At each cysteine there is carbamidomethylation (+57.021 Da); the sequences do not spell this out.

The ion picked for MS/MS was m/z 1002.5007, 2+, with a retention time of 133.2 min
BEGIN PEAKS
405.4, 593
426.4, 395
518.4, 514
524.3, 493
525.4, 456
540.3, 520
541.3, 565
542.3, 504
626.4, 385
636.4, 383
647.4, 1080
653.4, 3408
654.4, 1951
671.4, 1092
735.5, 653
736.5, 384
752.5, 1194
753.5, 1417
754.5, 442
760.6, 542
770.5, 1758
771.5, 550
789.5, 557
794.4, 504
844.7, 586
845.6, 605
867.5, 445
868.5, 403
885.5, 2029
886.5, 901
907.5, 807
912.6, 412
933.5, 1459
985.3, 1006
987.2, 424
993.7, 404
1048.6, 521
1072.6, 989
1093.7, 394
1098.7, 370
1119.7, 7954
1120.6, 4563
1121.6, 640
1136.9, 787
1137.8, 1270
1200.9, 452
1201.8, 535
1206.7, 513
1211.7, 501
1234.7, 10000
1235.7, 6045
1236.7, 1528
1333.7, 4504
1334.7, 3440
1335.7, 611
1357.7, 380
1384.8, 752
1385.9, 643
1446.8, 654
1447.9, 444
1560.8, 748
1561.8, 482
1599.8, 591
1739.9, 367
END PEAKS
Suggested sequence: ESVQNLVDPDFIEITER, 99%
Modified residues: none
Elemental formula: C87H138N22O32
Mass error: +1.0 ppm
Share of listed intensity explained: 72%
Bonds covered: 10 of 16
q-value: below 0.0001
Order taken from the database: E1-Q4, P9-D10, T15-R17
Interpreted peaks:
BEGIN PEAKS
405.4, 593 (y_3)
426.4, 395 (n/a)
518.4, 514 (y_4)
524.3, 493 (n/a)
525.4, 456 (n/a)
540.3, 520 (b_5-H2O)
541.3, 565 (b_5-NH3)
542.3, 504 (n/a)
626.4, 385 (n/a)
636.4, 383 (n/a)
647.4, 1080 (y_5)
653.4, 3408 (b_6-H2O)
654.4, 1951 (n/a)
671.4, 1092 (b_6)
735.5, 653 (n/a)
736.5, 384 (n/a)
752.5, 1194 (b_7-H2O)
753.5, 1417 (b_7-NH3)
754.5, 442 (b_7-NH3+i)
760.6, 542 (y_6)
770.5, 1758 (b_7)
771.5, 550 (b_7+i)
789.5, 557 (n/a)
794.4, 504 (n/a)
844.7, 586 (n/a)
845.6, 605 (n/a)
867.5, 445 (b_8-H2O)
868.5, 403 (n/a)
885.5, 2029 (b_8)
886.5, 901 (b_8+i)
907.5, 807 (y_7)
912.6, 412 (n/a)
933.5, 1459 (n/a)
985.3, 1006 (n/a)
987.2, 424 (n/a)
993.7, 404 (precursor-H2O^2)
1048.6, 521 (n/a)
1072.6, 989 (n/a)
1093.7, 394 (n/a)
1098.7, 370 (n/a)
1119.7, 7954 (y_9)
1120.6, 4563 (y_9+i)
1121.6, 640 (n/a)
1136.9, 787 (n/a)
1137.8, 1270 (n/a)
1200.9, 452 (n/a)
1201.8, 535 (n/a)
1206.7, 513 (n/a)
1211.7, 501 (n/a)
1234.7, 10000 (y_10)
1235.7, 6045 (y_10+i)
1236.7, 1528 (n/a)
1333.7, 4504 (y_11)
1334.7, 3440 (y_11+i)
1335.7, 611 (n/a)
1357.7, 380 (b_12)
1384.8, 752 (n/a)
1385.9, 643 (n/a)
1446.8, 654 (y_12)
1447.9, 444 (y_12+i)
1560.8, 748 (y_13)
1561.8, 482 (y_13+i)
1599.8, 591 (b_14)
1739.9, 367 (n/a)
END PEAKS

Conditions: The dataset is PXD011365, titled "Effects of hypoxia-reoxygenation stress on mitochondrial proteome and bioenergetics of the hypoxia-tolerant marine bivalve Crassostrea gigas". Sample source (organism): Magallana gigas. Experimental condition: material: gill mitochondria; extract: phosphoprotein-enriched mitochondrial proteins. Digestion was done with trypsin. Ions fragmented via CID. Fragment tolerance: 0.5 m/z.